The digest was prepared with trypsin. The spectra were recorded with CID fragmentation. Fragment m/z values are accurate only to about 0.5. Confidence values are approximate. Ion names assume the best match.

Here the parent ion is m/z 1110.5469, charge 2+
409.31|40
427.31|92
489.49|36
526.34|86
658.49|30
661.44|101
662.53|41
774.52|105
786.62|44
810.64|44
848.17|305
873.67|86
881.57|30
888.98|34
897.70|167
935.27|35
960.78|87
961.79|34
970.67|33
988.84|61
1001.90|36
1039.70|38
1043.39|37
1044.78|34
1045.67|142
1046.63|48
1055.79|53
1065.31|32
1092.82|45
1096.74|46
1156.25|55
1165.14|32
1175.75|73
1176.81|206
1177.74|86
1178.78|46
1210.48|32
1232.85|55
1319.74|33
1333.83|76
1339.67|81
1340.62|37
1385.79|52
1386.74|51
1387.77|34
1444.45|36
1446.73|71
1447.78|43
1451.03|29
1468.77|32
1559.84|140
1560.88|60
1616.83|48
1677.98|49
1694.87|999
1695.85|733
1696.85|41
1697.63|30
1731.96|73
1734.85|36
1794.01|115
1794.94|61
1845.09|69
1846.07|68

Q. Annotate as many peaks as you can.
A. 409.31 (b4-H2O) | 427.31 (b4) | 489.49 (y4) | 526.34 (b5) | 661.44 (y6) | 662.53 (y6 M+1) | 774.52 (y7) | 848.17 (y15^2+) | 873.67 (y8) | 881.57 (b8) | 897.70 (y16^2+) | 970.67 (y9-H2O) | 1044.78 (b9) | 1045.67 (y10) | 1046.63 (y10 M+1) | 1175.75 (b10) | 1176.81 (y11) | 1177.74 (y11 M+1) | 1232.85 (b11) | 1319.74 (a12) | 1339.67 (y12) | 1340.62 (y12 M+1) | 1446.73 (b13) | 1447.78 (b13 M+1) | 1468.77 (y13) | 1559.84 (b14) | 1560.88 (b14 M+1) | 1616.83 (b15) | 1677.98 (y15-NH3) | 1694.87 (y15) | 1695.85 (y15 M+1) | 1731.96 (b16) | 1794.01 (y16) | 1794.94 (y16 M+1) | 1845.09 (b17) | 1846.07 (b17 M+1)

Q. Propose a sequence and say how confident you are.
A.
#1 VEVVVPEEYMGDVIGDLNSR | 0.99

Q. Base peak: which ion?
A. The identity of the m/z 1694.87 peak is y15: the last 15 residues (PEEYMGDVIGDLNSR), charge 1+.

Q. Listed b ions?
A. b4, b5, b8, b9, b10, b11, b13, b14, b15, b16 and b17.

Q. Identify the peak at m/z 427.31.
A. Peak at m/z 427.31, assigned b4: the first 4 residues (VEVV), charge 1+.

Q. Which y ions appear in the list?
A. y4, y6, y7, y8, y10, y11, y12, y13, y15 and y16.